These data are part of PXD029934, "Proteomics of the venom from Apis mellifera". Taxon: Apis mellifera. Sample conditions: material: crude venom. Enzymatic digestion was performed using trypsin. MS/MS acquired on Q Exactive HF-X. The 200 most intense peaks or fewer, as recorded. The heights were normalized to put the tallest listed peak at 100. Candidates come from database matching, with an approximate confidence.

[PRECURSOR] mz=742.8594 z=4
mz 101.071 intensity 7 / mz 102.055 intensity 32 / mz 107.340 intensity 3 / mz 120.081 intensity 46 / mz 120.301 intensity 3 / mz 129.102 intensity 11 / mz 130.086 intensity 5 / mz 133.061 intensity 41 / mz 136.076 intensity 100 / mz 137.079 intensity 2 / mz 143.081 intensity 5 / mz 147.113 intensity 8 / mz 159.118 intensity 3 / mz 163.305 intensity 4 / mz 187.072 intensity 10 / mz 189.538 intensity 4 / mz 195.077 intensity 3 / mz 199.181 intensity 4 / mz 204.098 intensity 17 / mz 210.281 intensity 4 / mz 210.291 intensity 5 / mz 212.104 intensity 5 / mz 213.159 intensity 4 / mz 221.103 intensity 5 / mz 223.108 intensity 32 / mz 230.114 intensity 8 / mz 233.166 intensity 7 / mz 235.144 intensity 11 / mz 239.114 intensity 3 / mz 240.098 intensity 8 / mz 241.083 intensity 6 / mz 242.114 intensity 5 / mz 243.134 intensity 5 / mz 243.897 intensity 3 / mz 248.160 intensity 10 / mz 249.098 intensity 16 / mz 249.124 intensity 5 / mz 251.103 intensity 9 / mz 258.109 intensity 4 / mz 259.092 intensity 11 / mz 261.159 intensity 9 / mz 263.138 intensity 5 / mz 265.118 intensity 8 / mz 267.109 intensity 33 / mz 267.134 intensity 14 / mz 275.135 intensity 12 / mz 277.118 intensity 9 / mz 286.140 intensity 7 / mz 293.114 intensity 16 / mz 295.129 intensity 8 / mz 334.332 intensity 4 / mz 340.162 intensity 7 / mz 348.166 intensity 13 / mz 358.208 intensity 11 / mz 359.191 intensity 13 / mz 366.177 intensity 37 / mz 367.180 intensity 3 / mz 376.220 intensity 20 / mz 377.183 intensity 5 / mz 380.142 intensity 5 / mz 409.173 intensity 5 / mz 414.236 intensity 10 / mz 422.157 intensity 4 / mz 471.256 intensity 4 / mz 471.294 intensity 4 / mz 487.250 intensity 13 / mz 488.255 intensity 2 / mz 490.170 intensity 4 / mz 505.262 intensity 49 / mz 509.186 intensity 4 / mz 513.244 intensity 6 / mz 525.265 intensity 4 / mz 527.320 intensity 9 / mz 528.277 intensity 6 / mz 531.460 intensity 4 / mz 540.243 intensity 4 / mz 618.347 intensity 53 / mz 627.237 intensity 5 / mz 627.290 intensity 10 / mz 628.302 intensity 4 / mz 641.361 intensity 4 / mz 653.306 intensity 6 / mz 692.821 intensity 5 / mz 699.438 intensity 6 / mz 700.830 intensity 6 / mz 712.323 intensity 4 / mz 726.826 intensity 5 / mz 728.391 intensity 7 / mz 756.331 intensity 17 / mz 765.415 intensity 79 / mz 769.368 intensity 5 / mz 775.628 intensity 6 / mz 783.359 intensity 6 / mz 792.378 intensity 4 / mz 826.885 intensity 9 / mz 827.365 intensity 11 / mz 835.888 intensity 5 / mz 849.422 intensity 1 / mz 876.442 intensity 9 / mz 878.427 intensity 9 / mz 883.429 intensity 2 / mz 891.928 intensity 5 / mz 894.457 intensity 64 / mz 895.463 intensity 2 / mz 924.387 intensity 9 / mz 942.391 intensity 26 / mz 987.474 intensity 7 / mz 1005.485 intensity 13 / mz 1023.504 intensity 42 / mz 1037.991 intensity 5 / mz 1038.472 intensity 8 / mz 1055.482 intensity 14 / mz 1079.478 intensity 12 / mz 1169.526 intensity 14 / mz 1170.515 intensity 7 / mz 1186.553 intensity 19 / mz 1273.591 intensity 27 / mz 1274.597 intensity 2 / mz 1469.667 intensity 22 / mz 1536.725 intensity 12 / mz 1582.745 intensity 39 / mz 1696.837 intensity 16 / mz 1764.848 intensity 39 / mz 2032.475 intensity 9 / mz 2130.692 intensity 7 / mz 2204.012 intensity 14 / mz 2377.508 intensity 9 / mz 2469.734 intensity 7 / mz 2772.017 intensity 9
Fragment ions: Q immonium = 101.071 | a1 = 102.055 | F immonium = 120.081 | y1-H2O = 129.102 | y1-NH3 = 130.086 | Y immonium = 136.076 | Y immonium isotope = 137.079 | y1 = 147.113 | AD internal = 187.072 | QT-H2O internal = 212.104 | SY-CO internal = 223.108 | QT internal = 230.114 | FL-CO internal = 233.166 | a2 = 239.114 | EQ-H2O internal = 240.098 | EE-H2O internal = 241.083 | LE internal = 243.134 | y2 = 248.160 | b2-H2O = 249.098 | EF-CO internal = 249.124 | SY internal = 251.103 | EQ internal = 258.109 | EE internal = 259.092 | FL internal = 261.159 | YE-CO internal = 265.118 | b2 = 267.109 | EF internal = 277.118 | DGL internal = 286.140 | YE internal = 293.114 | b3-H2O = 348.166 | y3-H2O = 358.208 | y3-NH3 = 359.191 | b3 = 366.177 | b3 isotope = 367.180 | y3 = 376.220 | SYE internal = 380.142 | KDGL internal = 414.236 | YEE internal = 422.157 | DLNK internal = 471.256 | y4-H2O = 487.250 | y4-H2O isotope = 488.255 | y4 = 505.262 | SYEE internal = 509.186 | b4 = 513.244 | y5 = 618.347 | b5 = 627.290 | y10-H2O 2+ = 628.302 | b13-NH3 2+ = 726.826 | b6 = 756.331 | y6 = 765.415 | b14-NH3 2+ = 783.359 | b7 = 827.365 | y7-H2O = 876.442 | b16-NH3 2+ = 883.429 | b16 2+ = 891.928 | y7 = 894.457 | y7 isotope = 895.463 | b8-H2O = 924.387 | b8 = 942.391 | y8-H2O = 1005.485 | y8 = 1023.504 | b18 2+ = 1037.991 | b9 = 1055.482 | b10 = 1169.526 | y9 = 1186.553 | y10 = 1273.591 | y10 isotope = 1274.597 | b13 = 1469.667 | b14 = 1582.745 | b16-H2O = 1764.848 | b19 = 2204.012
Peptide call: EHVFNEADLNKDGLISYEEFLEQTK
Probability correct: 99%
Modifications: none; Chemical formula: C132H198N32O46; Monoisotopic mass: 2967.4138 Da; Mass error: -1.8 ppm; Bond coverage: 21 of 24; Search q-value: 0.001; Measured neutral mass: 2967.408 Da; Residues whose order the peaks leave open: E1-H2, K11-G13